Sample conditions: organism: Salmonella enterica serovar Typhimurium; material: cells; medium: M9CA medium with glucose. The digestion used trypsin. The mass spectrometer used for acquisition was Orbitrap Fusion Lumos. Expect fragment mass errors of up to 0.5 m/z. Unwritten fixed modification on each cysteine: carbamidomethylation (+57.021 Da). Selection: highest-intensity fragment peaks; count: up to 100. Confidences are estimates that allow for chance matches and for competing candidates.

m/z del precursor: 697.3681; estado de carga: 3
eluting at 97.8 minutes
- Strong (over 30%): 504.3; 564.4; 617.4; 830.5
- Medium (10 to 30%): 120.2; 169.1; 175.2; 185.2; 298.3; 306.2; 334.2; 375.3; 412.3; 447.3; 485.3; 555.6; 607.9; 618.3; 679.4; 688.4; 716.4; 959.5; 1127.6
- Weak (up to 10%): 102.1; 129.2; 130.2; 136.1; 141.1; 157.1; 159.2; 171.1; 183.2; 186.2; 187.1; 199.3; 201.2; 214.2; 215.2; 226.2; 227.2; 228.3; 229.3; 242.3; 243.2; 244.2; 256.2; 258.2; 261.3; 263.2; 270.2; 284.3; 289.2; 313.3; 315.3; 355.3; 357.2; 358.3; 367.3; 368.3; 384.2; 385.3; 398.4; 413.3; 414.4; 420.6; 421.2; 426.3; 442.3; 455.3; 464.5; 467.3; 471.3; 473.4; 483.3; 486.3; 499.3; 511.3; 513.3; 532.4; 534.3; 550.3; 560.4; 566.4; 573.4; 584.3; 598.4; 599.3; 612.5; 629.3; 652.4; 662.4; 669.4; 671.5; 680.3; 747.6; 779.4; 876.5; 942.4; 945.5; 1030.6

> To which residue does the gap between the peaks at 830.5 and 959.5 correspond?
Measured gap 129.0 versus residue mass 129.0: a match to glutamate (E).

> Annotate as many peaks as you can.
175.2 y1, 375.3 y3, 504.3 y4, 617.4 y5, 716.4 y6, 830.5 y7, 959.5 y8, 1030.6 y9, 1127.6 y10, 564.4 y10^2+, 607.9 y11^2+, 334.2 b2, 447.3 b3, 560.4 b4, 688.4 b5, 876.5 b7, 566.4 b10^2+, 357.2 y3-18, 555.6 y10-18^2+, 945.5 b8-18, 306.2 a2, 120.2 imm. F, 159.2 imm. W, 618.3 y5 isotope

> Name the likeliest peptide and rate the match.
WFILQSTSPAENVLETVR
Posterior probability: 99%

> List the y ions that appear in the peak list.
y1, y3, y4, y5, y6, y7, y8, y9, y10 and y11.

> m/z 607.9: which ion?
m/z 607.9 is due to y11^2+, that is, the last 11 residues (SPAENVLETVR), charge 2+.

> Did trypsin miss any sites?
It has none.

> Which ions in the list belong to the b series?
b2, b3, b4, b5, b7 and b10.